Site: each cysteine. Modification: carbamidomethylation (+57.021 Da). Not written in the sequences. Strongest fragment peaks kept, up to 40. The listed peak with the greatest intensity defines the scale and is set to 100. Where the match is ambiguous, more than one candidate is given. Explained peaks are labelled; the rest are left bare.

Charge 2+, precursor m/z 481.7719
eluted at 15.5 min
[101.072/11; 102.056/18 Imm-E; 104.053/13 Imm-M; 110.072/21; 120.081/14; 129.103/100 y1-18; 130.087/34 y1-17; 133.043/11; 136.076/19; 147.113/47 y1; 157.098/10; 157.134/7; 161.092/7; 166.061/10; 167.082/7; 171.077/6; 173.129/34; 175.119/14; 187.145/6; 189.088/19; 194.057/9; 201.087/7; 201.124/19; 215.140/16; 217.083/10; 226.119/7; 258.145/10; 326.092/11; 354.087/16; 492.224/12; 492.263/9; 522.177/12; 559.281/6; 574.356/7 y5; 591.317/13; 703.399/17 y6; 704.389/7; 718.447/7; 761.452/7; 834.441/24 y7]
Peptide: KMEINSLK
Certainty: 0.99
PTMs: none | Calculated monoisotopic mass: 961.5267 Da | Precursor mass error: +2.7 ppm | Bond coverage: 4 of 7 | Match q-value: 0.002 | Protein: Major antigen-like (LOC116302485, A0A6P8ILG1) | Location: 1991-1998 | Cleavage: one end was not made by the enzyme | Order not fixed by the main ion series: I4-L7

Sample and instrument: The sample derives from Actinia fragacea. Recorded for this sample: extract: SDT buffer protein extract, trypsin digest. The proteins underwent trypsin digestion. Tandem mass spectra were obtained on Q Exactive HF by means of HCD fragmentation.